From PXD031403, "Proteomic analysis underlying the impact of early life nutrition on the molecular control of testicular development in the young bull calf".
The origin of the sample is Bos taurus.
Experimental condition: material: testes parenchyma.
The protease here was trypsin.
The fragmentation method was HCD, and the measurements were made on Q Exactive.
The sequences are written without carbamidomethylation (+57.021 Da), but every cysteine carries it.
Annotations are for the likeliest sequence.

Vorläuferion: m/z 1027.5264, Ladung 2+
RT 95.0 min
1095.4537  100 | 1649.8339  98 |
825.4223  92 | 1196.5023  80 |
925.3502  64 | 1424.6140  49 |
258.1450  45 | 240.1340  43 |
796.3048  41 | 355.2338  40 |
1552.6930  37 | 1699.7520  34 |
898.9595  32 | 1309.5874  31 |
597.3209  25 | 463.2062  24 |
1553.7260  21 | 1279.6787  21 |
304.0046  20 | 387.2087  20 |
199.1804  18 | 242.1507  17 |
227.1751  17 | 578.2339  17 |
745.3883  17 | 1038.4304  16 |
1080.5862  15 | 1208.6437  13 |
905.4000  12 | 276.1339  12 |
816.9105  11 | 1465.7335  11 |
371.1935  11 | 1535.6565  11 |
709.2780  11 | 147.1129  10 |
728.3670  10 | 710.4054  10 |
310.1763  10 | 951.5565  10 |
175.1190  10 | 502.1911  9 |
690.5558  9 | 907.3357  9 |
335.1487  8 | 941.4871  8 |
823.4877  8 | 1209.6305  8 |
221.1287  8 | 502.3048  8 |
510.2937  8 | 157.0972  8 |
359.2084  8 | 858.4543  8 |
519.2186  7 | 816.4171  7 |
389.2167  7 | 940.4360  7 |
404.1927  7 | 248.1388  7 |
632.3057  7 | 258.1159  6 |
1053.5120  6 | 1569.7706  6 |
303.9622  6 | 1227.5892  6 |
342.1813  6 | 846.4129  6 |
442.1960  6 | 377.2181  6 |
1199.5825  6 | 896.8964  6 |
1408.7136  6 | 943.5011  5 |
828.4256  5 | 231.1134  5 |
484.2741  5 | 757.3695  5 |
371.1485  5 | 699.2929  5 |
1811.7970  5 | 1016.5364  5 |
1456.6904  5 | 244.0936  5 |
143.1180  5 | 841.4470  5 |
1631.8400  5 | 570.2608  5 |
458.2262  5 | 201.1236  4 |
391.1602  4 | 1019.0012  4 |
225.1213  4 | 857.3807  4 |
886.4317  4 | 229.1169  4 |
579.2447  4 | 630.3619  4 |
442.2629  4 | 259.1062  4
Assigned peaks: y1 = 147.1129, y2 = 310.1763, y4 = 510.2937, y5 = 597.3209, y6 = 710.4054, y7 = 823.4877, y8 = 951.5565, y9 = 1080.5862, y10 = 1208.6437, y11 = 1279.6787, y12 = 1408.7136, y13 = 1465.7335, y15 = 1649.8339, y15^2+ = 825.4223, y16^2+ = 898.9595, b2 = 157.0972, b3 = 258.1450, b9 = 846.4129, y15-H2O = 1631.8400, y15-H2O^2+ = 816.4171, y15-NH3^2+ = 816.9105, b3-H2O = 240.1340, b4-H2O = 387.2087, p-NH3^2+ = 1019.0012, internal QLI = 355.2338, internal EQL = 371.1935, internal PSGEA = 442.1960, internal QLIS = 442.2629, internal EQLI = 484.2741
Sequences that fit:
#1 GVTFPSGEAQEQLISSLYK (confidence 0.99)
Modifications: none
Molecular formula: C92H144N22O31
Theoretical neutral mass: 2053.0368 Da
Precursor error: +0.7 ppm
Matched intensity: 38%
Bond coverage: 15 of 18
Protein: Fatty acid synthase (FASN, Q71SP7)
Residues: 260-278
Species: Bos taurus
Measured neutral mass: 2053.038 Da